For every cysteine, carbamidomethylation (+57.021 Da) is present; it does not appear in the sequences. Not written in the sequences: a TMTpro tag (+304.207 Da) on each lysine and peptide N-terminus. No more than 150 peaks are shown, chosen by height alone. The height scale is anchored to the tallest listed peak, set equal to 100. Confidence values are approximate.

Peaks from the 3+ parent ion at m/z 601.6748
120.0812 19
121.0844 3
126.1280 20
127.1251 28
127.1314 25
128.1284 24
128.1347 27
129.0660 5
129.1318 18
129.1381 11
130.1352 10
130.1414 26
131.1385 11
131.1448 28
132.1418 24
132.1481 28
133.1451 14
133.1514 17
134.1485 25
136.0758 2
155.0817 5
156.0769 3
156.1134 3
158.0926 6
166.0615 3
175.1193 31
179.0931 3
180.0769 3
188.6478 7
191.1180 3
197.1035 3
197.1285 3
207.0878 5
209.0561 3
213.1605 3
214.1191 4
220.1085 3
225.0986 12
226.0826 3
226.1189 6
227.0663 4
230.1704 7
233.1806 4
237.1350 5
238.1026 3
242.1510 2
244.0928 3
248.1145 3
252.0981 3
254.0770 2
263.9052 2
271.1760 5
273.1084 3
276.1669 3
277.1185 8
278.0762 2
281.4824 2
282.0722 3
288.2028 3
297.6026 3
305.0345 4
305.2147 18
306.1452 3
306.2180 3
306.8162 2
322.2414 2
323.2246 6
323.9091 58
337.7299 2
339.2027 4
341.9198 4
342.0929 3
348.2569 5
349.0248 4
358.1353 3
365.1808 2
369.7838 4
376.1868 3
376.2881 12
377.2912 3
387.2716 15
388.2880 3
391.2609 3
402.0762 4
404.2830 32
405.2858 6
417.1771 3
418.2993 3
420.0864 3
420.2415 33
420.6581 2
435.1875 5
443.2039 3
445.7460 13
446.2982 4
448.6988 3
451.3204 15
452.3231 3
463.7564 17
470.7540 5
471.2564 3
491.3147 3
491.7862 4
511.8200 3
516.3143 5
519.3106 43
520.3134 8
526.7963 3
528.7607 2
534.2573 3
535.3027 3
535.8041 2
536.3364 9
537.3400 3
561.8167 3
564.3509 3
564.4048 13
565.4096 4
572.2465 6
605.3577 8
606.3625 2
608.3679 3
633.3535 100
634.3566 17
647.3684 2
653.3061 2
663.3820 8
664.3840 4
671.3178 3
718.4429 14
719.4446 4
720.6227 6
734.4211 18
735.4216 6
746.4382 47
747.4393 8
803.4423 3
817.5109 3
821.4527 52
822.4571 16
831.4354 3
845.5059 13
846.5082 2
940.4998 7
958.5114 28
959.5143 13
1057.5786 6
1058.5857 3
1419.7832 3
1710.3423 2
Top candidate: DVNLVHSAFEVLR - 99%
Precursor mass error: +0.8 ppm
Share of listed intensity explained: 71%
Backbone bonds with an ion: 12 of 12
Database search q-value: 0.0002
From protein: Folliculin (Flcn, Q76JQ2)
Order not shown by the fragments: none
Identified fragments:
- immonium F, 120.08
- immonium F 13C, 121.08
- tag reporter, 126.13
- tag reporter, 127.13
- tag reporter, 127.13
- tag reporter, 128.13
- tag reporter, 128.13
- tag reporter, 129.13
- tag reporter, 129.14
- tag reporter, 130.14
- tag reporter, 130.14
- tag reporter, 131.14
- tag reporter, 131.14
- tag reporter, 132.14
- tag reporter, 132.15
- tag reporter, 133.15
- tag reporter, 133.15
- tag reporter, 134.15
- y1-17, 158.09
- y1, 175.12
- int HS-28, 197.10
- int HS-18, 207.09
- int LV, 213.16
- int VN, 214.12
- int HS, 225.10
- int VH, 237.14
- y2-17, 271.18
- int FE, 277.12
- y2, 288.20
- intact tag, 305.21
- int SAF, 306.15
- intact tag 13C, 306.22
- int FEV, 376.19
- y3, 387.27
- b1, 420.24
- int SAFE, 435.19
- int HSAF, 443.20
- y8-18^2, 470.75
- y8-18^2 13C, 471.26
- a2, 491.31
- b6^2, 491.79
- y4, 516.31
- b2, 519.31
- b2 13C, 520.31
- b7^2, 535.30
- b7^2 13C, 535.80
- b8-18^2, 561.82
- a3, 605.36
- a3 13C, 606.36
- b3, 633.35
- b3 13C, 634.36
- y5, 663.38
- y5 13C, 664.38
- a4, 718.44
- a4 13C, 719.44
- y6, 734.42
- y6 13C, 735.42
- b4, 746.44
- b4 13C, 747.44
- y7-18, 803.44
- a5, 817.51
- y7, 821.45
- y7 13C, 822.46
- b5, 845.51
- b5 13C, 846.51
- y8-18, 940.50
- y8, 958.51
- y8 13C, 959.51
- y9, 1057.58
- y9 13C, 1058.59

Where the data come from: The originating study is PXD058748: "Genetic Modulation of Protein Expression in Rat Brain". Species of origin: Rattus norvegicus. Sample conditions: material: whole brain. Proteins were cut into peptides with trypsin. Setup: Orbitrap Fusion, HCD.